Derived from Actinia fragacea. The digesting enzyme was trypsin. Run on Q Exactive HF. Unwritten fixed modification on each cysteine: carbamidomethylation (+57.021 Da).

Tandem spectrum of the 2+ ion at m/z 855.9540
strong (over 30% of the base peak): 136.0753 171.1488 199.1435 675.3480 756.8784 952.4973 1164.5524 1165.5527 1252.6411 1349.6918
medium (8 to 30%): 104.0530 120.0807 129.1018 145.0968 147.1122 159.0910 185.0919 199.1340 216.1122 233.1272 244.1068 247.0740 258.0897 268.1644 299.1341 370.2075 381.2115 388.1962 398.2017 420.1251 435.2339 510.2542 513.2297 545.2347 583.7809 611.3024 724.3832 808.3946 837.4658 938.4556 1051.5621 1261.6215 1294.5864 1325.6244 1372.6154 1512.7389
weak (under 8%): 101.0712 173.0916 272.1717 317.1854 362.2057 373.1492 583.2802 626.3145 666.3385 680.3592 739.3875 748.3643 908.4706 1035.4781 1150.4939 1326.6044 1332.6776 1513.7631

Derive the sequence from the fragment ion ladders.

Taking the precursor at m/z 855.9540 with its charge of 2+, we get a neutral mass of 1709.893 Da.

y ions: C-terminus first, starting mass water plus a proton (19.018):
y1 147.1122: +128.0944 = K
y3 381.2115: +234.0993 = a gap that could be A + Y, or F + S, or H + P
y4 510.2542: +129.0427 = E
y5 611.3024: +101.0482 = T
y6 724.3832: +113.0808 = L/I
y7 837.4658: +113.0826 = L/I
y8 952.4973: +115.0315 = D
y9 1051.5621: +99.0648 = V
y11 1252.6411: +201.0790 = a gap that could be N + S
y12 1349.6918: +97.0507 = P
y13 1512.7389: +163.0471 = Y
Between the last y ion and the whole peptide (MH+): 198.16 = unidentified residues

From a start of one proton (1.007), the b ions read from the N-terminal end:
b2 199.1435: +198.1362 = possibly V + V
b3 362.2057: +163.0622 = Y

These singly charged ions give only part of the sequence: <198.1362>YP<201.0790>VDLLTE<234.0993>K. Mass does not tell L from I, so L stands for either.

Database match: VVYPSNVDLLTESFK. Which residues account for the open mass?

198.1362: VV, 198.137 by calculation
201.0790: SN, 201.075 by calculation
234.0993: SF, 234.100 by calculation
Total: 1709.888 Da calculated, 1709.893 Da from the precursor.

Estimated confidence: very strong, 99%
Explained peaks: 1349.69 (y_12); 136.08 (Y immonium); 199.14 (b_2); 171.15 (a_2); 952.50 (y_8); 1252.64 (y_11); 675.35 (y_12²⁺); 756.88 (y_13²⁺); 837.47 (y_7); 724.38 (y_6); 611.30 (y_5); 299.13 (int(PSN)); 1051.56 (y_9); 381.21 (y_3); 147.11 (y_1); 510.25 (y_4); 1512.74 (y_13); 185.09 (int(PS)); 398.20 (int(PSNV)); 513.23 (int(PSNVD)); 120.08 (F immonium); 129.10 (y_1-H2O); 748.36 (y_13-NH3²⁺); 626.31 (int(PSNVDL)); 362.21 (b_3); 666.34 (y_12-H2O²⁺)
Looks chimeric with: TAGWEPCVEMLYPR, charge 2, m/z 854.90; its peaks: 173.09 (b_2); 272.17 (y_2); 435.23 (y_3); 545.23 (b_5); 808.39 (y_6); 1164.55 (y_9)